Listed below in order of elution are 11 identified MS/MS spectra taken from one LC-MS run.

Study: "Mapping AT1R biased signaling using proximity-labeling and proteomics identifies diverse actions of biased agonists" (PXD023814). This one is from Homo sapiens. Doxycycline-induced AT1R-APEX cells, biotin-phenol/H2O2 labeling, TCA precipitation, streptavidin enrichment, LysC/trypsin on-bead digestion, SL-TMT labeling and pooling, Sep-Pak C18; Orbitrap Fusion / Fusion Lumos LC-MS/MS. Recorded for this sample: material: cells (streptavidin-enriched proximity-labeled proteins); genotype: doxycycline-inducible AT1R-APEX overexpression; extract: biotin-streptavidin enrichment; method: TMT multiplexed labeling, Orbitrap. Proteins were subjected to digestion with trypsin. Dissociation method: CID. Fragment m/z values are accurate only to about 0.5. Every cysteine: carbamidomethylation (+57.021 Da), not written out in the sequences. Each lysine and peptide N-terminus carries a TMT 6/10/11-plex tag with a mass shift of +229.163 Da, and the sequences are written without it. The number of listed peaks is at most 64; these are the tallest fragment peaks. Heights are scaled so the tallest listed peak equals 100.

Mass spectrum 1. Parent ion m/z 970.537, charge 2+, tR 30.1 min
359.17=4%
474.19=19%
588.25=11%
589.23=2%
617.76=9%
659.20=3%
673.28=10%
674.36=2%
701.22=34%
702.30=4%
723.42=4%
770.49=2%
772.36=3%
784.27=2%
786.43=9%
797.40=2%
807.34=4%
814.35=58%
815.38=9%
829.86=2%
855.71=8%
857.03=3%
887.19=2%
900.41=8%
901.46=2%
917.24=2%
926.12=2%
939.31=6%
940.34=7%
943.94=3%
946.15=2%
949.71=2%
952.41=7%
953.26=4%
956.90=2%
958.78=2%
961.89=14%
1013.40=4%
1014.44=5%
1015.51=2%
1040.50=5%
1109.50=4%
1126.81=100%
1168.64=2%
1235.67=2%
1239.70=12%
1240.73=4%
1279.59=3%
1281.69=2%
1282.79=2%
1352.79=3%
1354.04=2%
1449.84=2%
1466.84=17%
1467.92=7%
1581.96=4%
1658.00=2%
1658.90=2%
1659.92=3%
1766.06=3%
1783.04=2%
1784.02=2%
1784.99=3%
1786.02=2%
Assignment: EDNLIPEQINASIVR
Estimated confidence: 0.99
Alternative assignments: nothing close
Formula: C81[13C]4H143N22[15N]O28; Matched intensity: 73%; Bonds covered: 9 of 14; Precursor neutral mass: 1939.059 Da; Residues whose order the peaks leave open: P6-E7, N10-V14
Marked peaks: 659.20 is y(6)+, 772.36 is y(7)+, 900.41 is y(8)+, 1126.81 is y(10)+, 1239.70 is y(11)+, 1352.79 is y(12)+, 1466.84 is y(13)+, 1581.96 is y(14)+, 359.17 is b(1)+, 588.25 is b(3)+, 701.22 is b(4)+, 814.35 is b(5)+, 1040.50 is b(7)+, 1168.64 is b(8)+, 1281.69 is b(9)+, 1766.06 is b(14)+, 1109.50 is y(10)-NH3+, 797.40 is b(5)-NH3+, 673.28 is a(4)+, 786.43 is a(5)+, 474.19 is b(2)+ or y(4)+, 589.23 is b(3)+ isotope, 702.30 is b(4)+ isotope, 815.38 is b(5)+ isotope, 901.46 is y(8)+ isotope, 1240.73 is y(11)+ isotope, 1282.79 is b(9)+ isotope, 1467.92 is y(13)+ isotope

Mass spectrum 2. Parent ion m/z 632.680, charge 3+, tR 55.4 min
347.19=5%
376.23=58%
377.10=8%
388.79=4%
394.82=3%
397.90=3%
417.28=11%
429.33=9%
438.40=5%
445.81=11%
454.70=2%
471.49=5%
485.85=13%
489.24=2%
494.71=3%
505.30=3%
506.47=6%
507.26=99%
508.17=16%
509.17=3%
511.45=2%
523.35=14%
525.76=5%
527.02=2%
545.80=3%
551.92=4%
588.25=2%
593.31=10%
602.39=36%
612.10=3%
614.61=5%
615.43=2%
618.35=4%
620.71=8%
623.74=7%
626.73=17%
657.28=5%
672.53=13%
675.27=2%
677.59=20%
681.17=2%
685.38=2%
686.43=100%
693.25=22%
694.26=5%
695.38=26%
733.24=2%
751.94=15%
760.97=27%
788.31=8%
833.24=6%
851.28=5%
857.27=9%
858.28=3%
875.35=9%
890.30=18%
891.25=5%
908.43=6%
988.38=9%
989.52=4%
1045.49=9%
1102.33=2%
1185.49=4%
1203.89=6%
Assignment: QLWMSLGGTWMK
Estimated confidence: 0.99
Alternative assignments: nothing close
Formula: C82[13C]8H140N18[15N]2O20S2; Matched intensity: 77%; Bonds covered: 8 of 11; Precursor neutral mass: 1895.018 Da; Residues whose order the peaks leave open: Q1-W3, G8-T9
Marked peaks: 376.23 is y(1)+, 507.26 is y(2)+, 693.25 is y(3)+, 347.19 is y(3)++, 851.28 is y(5)+, 908.43 is y(6)+, 454.70 is y(6)++, 620.71 is y(9)++, 657.28 is b(3)+, 788.31 is b(4)+, 875.35 is b(5)+, 988.38 is b(6)+, 494.71 is b(6)++, 1045.49 is b(7)+, 523.35 is b(7)++, 602.39 is b(9)++, 695.38 is b(10)++, 489.24 is y(2)-H2O+, 675.27 is y(3)-H2O+, 445.81 is y(6)-H2O++, 857.27 is b(5)-H2O+, 485.85 is b(6)-H2O++, 1185.49 is b(9)-H2O+, 593.31 is b(9)-H2O++, 686.43 is b(10)-H2O++, 751.94 is b(11)-H2O++, 760.97 is b(11)++ or y(11)-H2O++, 626.73 is parent-H2O+++, 377.10 is y(1)+ isotope, 508.17 is y(2)+ isotope, 694.26 is y(3)+ isotope, 989.52 is b(6)+ isotope

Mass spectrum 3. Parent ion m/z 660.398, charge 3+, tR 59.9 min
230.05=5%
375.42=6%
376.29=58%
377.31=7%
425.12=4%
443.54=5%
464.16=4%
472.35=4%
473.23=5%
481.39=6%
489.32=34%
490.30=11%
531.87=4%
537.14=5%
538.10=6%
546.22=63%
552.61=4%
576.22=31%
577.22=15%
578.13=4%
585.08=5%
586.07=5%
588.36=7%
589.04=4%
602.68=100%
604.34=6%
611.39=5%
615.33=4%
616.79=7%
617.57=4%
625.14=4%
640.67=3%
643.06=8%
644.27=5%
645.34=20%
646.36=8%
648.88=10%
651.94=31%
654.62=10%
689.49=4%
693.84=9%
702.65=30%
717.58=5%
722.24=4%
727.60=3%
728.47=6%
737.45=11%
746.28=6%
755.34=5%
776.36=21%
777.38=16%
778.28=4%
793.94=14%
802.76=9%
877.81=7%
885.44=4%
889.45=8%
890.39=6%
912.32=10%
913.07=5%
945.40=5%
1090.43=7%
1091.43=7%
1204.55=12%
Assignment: MRPSFLEIISSIK
Estimated confidence: 0.99
Alternative assignments: nothing close
Formula: C85[13C]8H157N19[15N]2O23S; Matched intensity: 62%; Bonds covered: 6 of 12; Precursor neutral mass: 1978.172 Da; Residues whose order the peaks leave open: M1-L6, I9-S10
Marked peaks: 376.29 is y(1)+, 489.32 is y(2)+, 576.22 is y(3)+, 776.36 is y(5)+, 889.45 is y(6)+, 481.39 is b(6)++, 1090.43 is b(7)+, 546.22 is b(7)++, 602.68 is b(8)++, 702.65 is b(10)++, 802.76 is b(12)++, 645.34 is y(4)-H2O+, 693.84 is b(10)-NH3++ or b(10)-H2O++, 793.94 is b(12)-NH3++ or b(12)-H2O++, 654.62 is parent-H2O+++, 377.31 is y(1)+ isotope, 490.30 is y(2)+ isotope, 577.22 is y(3)+ isotope, 646.36 is y(4)-H2O+ isotope

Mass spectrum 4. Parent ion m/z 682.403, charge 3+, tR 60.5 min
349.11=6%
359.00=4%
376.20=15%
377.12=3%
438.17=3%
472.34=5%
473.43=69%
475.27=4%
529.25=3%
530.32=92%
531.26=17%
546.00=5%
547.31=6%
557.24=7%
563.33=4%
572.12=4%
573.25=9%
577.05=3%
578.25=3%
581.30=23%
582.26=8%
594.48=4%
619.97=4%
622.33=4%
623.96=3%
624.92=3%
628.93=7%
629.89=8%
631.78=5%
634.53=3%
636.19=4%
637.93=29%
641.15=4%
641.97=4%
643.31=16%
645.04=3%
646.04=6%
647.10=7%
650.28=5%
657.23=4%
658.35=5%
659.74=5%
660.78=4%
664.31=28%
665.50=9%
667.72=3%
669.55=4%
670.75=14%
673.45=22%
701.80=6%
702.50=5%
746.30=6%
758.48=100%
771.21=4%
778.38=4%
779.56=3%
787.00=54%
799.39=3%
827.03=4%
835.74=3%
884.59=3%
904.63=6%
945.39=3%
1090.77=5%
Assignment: GFNVVSAWALQLGPK
Estimated confidence: 0.99
Alternative assignments: nothing close
Formula: C91[13C]8H155N21[15N]2O23; Matched intensity: 58%; Bonds covered: 7 of 14; Precursor neutral mass: 2044.187 Da; Residues whose order the peaks leave open: G1-V5, S6-A9
Marked peaks: 376.20 is y(1)+, 473.43 is y(2)+, 530.32 is y(3)+, 643.31 is y(4)+, 884.59 is y(6)+, 650.28 is y(10)++, 746.30 is b(5)+, 581.30 is b(9)++, 637.93 is b(10)++, 758.48 is b(12)++, 787.00 is b(13)++, 377.12 is y(1)+ isotope

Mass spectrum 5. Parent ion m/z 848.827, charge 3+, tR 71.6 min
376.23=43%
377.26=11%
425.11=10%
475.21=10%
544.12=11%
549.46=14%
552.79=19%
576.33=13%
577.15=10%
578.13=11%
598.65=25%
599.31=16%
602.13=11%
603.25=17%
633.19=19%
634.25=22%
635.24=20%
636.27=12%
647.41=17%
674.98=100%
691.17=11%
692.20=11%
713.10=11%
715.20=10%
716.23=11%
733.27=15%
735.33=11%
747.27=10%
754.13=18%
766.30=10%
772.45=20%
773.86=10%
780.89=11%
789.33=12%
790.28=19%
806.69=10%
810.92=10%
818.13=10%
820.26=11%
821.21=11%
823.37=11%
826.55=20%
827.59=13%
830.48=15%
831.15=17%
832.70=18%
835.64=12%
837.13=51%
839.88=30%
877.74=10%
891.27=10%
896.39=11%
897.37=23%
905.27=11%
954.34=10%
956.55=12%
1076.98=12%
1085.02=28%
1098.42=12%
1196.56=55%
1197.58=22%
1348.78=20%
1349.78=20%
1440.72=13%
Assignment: ISWSSPPLVPFPLQYQVK
Estimated confidence: 0.90
Alternative assignments: nothing close
Formula: C118[13C]8H192N24[15N]2O29; Matched intensity: 40%; Bonds covered: 9 of 17; Precursor neutral mass: 2543.459 Da; Residues whose order the peaks leave open: I1-S5, L8-V9, P12-Q14
Marked peaks: 376.23 is y(1)+, 475.21 is y(2)+, 603.25 is y(3)+, 766.30 is y(4)+, 552.79 is y(7)++, 1348.78 is y(9)+, 674.98 is y(9)++, 780.89 is y(11)++, 790.28 is b(5)+, 1196.56 is b(9)+, 598.65 is b(9)++, 647.41 is b(10)++, 1440.72 is b(11)+, 1085.02 is b(17)++, 377.26 is y(1)+ isotope, 1197.58 is b(9)+ isotope, 1349.78 is y(9)+ isotope

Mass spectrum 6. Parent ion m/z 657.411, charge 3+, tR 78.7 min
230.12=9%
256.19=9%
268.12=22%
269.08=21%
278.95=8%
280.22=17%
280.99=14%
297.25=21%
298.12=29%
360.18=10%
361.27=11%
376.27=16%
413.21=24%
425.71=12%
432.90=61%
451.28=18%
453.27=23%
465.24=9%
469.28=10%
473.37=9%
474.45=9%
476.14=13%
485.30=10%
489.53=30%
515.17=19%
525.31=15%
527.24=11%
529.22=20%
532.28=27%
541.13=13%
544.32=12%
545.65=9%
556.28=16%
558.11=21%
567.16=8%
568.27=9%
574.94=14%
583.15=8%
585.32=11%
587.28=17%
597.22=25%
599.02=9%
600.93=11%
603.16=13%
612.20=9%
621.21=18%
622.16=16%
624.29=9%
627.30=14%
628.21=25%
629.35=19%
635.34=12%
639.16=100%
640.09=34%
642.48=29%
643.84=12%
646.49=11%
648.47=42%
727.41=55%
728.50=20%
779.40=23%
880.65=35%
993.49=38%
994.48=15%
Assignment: VADLVHILTHLQLLR
Estimated confidence: 0.99
Alternative assignments: nothing close
Formula: C88[13C]4H157N24[15N]O22; Matched intensity: 26%; Bonds covered: 8 of 14; Precursor neutral mass: 1969.211 Da; Residues whose order the peaks leave open: V1-D3, L8-T9, Q12-R15
Marked peaks: 529.22 is y(4)+, 642.48 is y(5)+, 779.40 is y(6)+, 993.49 is y(8)+, 515.17 is b(3)+, 628.21 is b(4)+, 727.41 is b(5)+, 432.90 is b(6)++, 489.53 is b(7)++, 624.29 is y(5)-H2O+, 994.48 is y(8)+ isotope

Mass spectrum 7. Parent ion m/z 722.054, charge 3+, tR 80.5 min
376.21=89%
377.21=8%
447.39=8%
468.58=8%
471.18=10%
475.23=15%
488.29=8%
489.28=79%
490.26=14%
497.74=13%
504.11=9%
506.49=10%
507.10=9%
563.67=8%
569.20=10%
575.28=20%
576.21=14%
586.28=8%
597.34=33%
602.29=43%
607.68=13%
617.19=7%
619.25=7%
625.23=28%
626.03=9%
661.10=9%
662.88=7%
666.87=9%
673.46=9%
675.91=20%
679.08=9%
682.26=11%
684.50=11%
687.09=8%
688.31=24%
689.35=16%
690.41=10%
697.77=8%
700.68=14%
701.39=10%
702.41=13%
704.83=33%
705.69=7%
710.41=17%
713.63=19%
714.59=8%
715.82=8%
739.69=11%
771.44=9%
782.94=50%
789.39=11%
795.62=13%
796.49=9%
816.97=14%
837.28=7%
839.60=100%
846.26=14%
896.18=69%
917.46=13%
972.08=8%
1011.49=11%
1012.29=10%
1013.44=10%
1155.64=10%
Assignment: LM(+15.99)WLFGCPLLLDDVAR
Estimated confidence: 0.90
Alternative assignments: nothing close
Formula: C97[13C]4H159N22[15N]O25S2; Matched intensity: 11%; Bonds covered: 5 of 15; Precursor neutral mass: 2163.140 Da; Residues whose order the peaks leave open: L1-L4, F5-G6, P8-L9, D12-R16
Marked peaks: 575.28 is y(5)+, 1011.49 is y(9)+, 506.49 is y(9)++, 586.28 is y(10)++, 789.39 is b(4)+, 682.26 is b(9)++, 795.62 is b(11)++, 771.44 is b(4)-H2O+, 673.46 is b(9)-H2O++, 688.31 is y(6)+ or y(12)++

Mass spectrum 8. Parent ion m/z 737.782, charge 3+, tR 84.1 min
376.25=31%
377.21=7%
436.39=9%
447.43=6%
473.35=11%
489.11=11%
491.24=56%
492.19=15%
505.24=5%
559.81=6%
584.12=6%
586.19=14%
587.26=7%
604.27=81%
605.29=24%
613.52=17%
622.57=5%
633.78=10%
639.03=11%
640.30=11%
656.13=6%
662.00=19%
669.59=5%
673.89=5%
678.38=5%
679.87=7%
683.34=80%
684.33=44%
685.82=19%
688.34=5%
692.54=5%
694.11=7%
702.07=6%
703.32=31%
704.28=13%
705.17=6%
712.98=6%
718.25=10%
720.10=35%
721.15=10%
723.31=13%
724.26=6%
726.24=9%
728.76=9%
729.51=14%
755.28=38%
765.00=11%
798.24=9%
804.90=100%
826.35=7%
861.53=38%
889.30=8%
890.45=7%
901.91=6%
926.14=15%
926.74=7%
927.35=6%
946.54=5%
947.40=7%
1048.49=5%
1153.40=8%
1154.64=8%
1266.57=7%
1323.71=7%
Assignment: ILGGIPGPIAFGWVIDK
Estimated confidence: 0.99
Alternative assignments: nothing close
Formula: C102[13C]8H173N21[15N]2O24; Matched intensity: 60%; Bonds covered: 9 of 16; Precursor neutral mass: 2210.324 Da; Residues whose order the peaks leave open: I1-I5, P6-G7, P8-A10
Marked peaks: 376.25 is y(1)+, 491.24 is y(2)+, 604.27 is y(3)+, 703.32 is y(4)+, 889.30 is y(5)+, 946.54 is y(6)+, 688.34 is y(10)++, 765.00 is y(12)++, 683.34 is b(5)+, 559.81 is b(10)++, 633.78 is b(11)++, 662.00 is b(12)++, 755.28 is b(13)++, 804.90 is b(14)++, 586.19 is y(3)-H2O+, 926.14 is y(16)-H2O++, 377.21 is y(1)+ isotope, 492.19 is y(2)+ isotope, 605.29 is y(3)+ isotope, 684.33 is b(5)+ isotope, 704.28 is y(4)+ isotope

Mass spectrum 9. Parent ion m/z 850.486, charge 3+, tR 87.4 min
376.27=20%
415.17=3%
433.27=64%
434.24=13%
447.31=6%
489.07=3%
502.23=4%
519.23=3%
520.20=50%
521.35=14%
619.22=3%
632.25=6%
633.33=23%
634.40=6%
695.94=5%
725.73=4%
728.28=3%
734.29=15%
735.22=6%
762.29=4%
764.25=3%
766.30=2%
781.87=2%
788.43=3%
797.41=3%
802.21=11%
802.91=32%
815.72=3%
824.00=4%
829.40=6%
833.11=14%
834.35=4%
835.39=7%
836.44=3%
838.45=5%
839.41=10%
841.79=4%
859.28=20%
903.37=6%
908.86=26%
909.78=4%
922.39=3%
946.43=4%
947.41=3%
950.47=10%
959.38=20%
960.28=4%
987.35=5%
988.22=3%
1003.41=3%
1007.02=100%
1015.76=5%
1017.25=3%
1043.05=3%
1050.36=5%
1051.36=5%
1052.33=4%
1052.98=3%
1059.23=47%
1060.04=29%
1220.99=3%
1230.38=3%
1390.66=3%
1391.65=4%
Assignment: FQQMDVLEGLNVLVTISGK
Estimated confidence: 0.99
Alternative assignments: nothing close
Formula: C109[13C]8H195N25[15N]2O33S; Matched intensity: 53%; Bonds covered: 8 of 18; Precursor neutral mass: 2548.436 Da; Residues whose order the peaks leave open: F1-M4, D5-L10, N11-V12, T15-I16
Marked peaks: 376.27 is y(1)+, 433.27 is y(2)+, 520.20 is y(3)+, 734.29 is y(5)+, 946.43 is y(7)+, 764.25 is b(4)+, 1390.66 is b(10)+, 695.94 is b(10)++, 802.91 is b(12)++, 859.28 is b(13)++, 908.86 is b(14)++, 1059.23 is b(17)++, 502.23 is y(3)-H2O+, 633.33 is y(4)+ or b(3)+, 959.38 is y(16)++ or b(15)++, 434.24 is y(2)+ isotope, 521.35 is y(3)+ isotope, 735.22 is y(5)+ isotope, 947.41 is y(7)+ isotope

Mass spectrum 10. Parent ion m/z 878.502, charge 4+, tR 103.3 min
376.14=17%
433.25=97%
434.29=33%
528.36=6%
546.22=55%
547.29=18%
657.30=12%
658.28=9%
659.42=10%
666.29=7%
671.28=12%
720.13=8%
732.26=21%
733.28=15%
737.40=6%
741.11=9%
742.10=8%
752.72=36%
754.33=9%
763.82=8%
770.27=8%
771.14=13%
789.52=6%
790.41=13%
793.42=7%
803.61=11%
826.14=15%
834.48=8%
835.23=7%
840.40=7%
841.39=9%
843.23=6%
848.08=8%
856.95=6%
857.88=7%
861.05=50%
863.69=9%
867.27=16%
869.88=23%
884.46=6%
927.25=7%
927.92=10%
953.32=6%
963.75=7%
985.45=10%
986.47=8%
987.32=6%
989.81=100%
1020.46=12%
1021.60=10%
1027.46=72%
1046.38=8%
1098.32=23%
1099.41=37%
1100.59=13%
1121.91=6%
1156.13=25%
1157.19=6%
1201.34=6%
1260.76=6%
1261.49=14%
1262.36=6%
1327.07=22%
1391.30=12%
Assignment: QVPALTPLYLLSAAEEIRDPLMQWLGK
Estimated confidence: 0.90
Alternative assignments: nothing close
Formula: C157[13C]8H266N36[15N]2O43S; Matched intensity: 32%; Bonds covered: 11 of 26; Precursor neutral mass: 3509.979 Da; Residues whose order the peaks leave open: Q1-A14, P20-L21, M22-Q23
Marked peaks: 376.14 is y(1)+, 433.25 is y(2)+, 546.22 is y(3)+, 732.26 is y(4)+, 793.42 is y(11)++, 857.88 is y(12)++, 834.48 is b(14)++, 963.75 is b(16)++, 1020.46 is b(17)++, 1098.32 is b(18)++, 1156.13 is b(19)++, 1260.76 is b(21)++, 528.36 is y(3)-H2O+, 434.29 is y(2)+ isotope, 547.29 is y(3)+ isotope

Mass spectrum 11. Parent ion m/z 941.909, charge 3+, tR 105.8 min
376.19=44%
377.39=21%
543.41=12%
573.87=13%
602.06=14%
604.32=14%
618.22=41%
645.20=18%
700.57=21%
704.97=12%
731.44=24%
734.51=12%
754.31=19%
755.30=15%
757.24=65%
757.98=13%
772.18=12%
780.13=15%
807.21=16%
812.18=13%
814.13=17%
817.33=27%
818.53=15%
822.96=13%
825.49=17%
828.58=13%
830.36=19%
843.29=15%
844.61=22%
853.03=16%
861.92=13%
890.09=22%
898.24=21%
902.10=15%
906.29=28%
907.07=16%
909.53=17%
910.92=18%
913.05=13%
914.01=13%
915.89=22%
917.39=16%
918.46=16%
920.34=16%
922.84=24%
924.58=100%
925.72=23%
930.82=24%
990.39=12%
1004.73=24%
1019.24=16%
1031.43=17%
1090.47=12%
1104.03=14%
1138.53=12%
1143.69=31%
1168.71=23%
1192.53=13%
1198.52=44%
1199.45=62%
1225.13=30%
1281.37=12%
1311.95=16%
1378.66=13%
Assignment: VAVEVFGLVQQLLPSVAILNQK
Estimated confidence: 0.90
Alternative assignments: nothing close
Formula: C126[13C]8H225N29[15N]2O34; Matched intensity: 27%; Bonds covered: 9 of 21; Precursor neutral mass: 2822.705 Da; Residues whose order the peaks leave open: V1-V9, S15-A17, N20-Q21
Marked peaks: 376.19 is y(1)+, 618.22 is y(3)+, 731.44 is y(4)+, 844.61 is y(5)+, 1198.52 is y(9)+, 1311.95 is y(10)+, 1143.69 is b(9)+, 700.57 is b(11)++, 757.24 is b(12)++, 861.92 is b(14)++, 1104.03 is b(19)++, 1225.13 is b(21)++